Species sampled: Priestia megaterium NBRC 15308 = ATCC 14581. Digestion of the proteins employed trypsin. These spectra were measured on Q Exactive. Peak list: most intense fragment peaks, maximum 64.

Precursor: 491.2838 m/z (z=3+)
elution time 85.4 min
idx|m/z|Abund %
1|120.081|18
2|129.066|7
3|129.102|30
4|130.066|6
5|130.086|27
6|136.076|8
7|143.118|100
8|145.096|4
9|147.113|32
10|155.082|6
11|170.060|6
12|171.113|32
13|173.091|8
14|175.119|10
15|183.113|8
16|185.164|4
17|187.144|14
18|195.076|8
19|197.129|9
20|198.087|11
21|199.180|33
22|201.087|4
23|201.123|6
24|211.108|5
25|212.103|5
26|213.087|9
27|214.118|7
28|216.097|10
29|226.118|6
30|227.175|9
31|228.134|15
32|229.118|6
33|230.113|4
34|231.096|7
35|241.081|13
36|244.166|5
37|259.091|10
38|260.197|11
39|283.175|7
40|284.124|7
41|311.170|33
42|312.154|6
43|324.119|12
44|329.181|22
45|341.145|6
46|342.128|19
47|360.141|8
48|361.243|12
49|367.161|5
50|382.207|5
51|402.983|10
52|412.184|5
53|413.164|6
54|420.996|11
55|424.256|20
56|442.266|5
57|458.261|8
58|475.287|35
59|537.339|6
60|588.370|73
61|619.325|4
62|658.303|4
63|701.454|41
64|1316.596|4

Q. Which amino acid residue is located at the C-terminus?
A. K = lysine.

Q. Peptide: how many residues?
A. 14 residues long.

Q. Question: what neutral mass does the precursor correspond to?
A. That works out to 1470.830 Da: (m/z − 1.00728) × 3.

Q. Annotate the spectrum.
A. 147.11 (y1 +K); 260.20 (y2 +I); 361.24 (y3 +T); 475.29 (y4 +N); 588.37 (y5 +L); 701.45 (y6 +I); 171.11 (b2 +AV); 658.30 (b7); 129.10 (y1-H2O); 130.09 (y1-NH3); 458.26 (y4-NH3); 143.12 (a2); 129.07 (internal AG); 145.10 (internal TA-CO); 155.08 (internal TA-H2O); 173.09 (internal TA); 198.09 (internal NT-H2O); 199.18 (internal II-CO); 201.12 (internal VE-CO); 211.11 (internal VE-H2O); 212.10 (internal TAG-H2O); 213.09 (internal ET-H2O); 216.10 (internal NT); 227.18 (internal II); 228.13 (internal LN); 229.12 (internal VE); 230.11 (internal TAG); 231.10 (internal ET); 241.08 (internal EE-H2O); 259.09 (internal EE); 311.17 (internal LNT-H2O); 329.18 (internal LNT); 342.13 (internal EET-H2O); 360.14 (internal EET); 442.27 (internal ILNT)

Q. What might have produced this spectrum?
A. AVEETAGIILNTIK
Confidence in the match: 99%
Close rivals: none close

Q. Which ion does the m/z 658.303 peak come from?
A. The m/z 658.303 peak is b7, meaning the first 7 residues (AVEETAG), charge 1+.

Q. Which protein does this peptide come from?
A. Putative pyruvate, phosphate dikinase regulatory protein (BG04_1536, A0A0B6AGQ5), residues 252 to 265.

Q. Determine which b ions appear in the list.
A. b2 and b7.